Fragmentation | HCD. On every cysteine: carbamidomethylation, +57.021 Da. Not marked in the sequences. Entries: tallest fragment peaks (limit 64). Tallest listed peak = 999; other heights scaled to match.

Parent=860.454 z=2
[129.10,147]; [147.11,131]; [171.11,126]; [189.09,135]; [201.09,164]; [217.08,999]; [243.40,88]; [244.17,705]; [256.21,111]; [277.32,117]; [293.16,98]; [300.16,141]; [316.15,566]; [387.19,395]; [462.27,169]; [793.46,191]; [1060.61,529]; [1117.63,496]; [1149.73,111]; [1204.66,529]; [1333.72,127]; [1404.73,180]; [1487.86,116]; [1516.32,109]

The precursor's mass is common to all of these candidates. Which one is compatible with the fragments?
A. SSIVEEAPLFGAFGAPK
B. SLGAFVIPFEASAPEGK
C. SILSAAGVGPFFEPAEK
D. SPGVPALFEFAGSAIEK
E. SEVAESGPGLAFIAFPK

Choice E (SEVAESGPGLAFIAFPK).

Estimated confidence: almost certain, 99%
What each peak is: y1-H2O (129.10); y1 (147.11); VA internal (171.11); a2 (189.09); AE internal (201.09); b2 (217.08); y2 (244.17); EVA internal (300.16); b3 (316.15); b4 (387.19); y4 (462.27); y7 (793.46); y10 (1060.61); y11 (1117.63); y12 (1204.66); y13 (1333.72); y14 (1404.73)